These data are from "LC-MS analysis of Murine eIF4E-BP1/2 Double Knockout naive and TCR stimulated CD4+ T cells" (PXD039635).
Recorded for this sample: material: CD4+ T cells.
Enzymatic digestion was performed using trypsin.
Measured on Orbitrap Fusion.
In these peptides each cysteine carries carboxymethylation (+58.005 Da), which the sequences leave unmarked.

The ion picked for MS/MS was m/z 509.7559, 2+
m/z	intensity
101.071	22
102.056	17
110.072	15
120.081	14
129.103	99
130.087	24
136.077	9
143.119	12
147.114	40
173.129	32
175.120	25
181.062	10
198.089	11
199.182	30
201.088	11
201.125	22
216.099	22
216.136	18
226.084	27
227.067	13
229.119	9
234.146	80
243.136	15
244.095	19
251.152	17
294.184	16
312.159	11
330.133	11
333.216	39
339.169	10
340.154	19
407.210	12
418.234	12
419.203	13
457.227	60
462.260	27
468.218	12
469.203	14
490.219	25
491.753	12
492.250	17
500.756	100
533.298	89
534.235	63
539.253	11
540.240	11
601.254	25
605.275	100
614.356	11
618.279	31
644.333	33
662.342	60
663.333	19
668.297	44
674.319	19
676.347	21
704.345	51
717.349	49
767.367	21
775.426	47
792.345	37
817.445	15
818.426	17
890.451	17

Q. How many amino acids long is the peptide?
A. It has 9 residues.

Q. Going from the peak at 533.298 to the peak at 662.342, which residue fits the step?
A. Gap of 129.044 observed, consistent with residue mass 129.043 for glutamate (E).

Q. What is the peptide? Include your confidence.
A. QDLEAEVSK (99%)

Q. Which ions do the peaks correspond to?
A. precursor-H2O 2+ 500.756; y1-H2O 129.103; y5 533.298; y2 234.146; y6 662.342; y7 775.426; b6-H2O 668.297; y1 147.114; y3 333.216; y6-H2O 644.333; y4 462.260; b2-H2O 226.084; y1-NH3 130.087; a1 101.071; a2 216.099; internal-DL-CO 201.125; b7-H2O 767.367; b3-NH3 340.154; b2 244.095; y2-H2O 216.136; y8 890.451; imm(E) 102.056; internal-LE 243.136; b2-NH3 227.067; b4-H2O 468.218; b5-H2O 539.253; internal-EA 201.088; internal-EAE 330.133; b3-H2O 339.169; internal-DL 229.119

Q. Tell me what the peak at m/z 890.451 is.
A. The peak at m/z 890.451 is the ion y8, which here means the last 8 residues (DLEAEVSK), charge 1+.

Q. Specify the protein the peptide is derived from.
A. Protein diaphanous homolog 1 (Diaph1, O08808), residues 526 to 534.

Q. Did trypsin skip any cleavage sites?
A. Zero.

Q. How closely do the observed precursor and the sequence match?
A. Theoretical m/z = 509.7562, thus error = -0.6 ppm.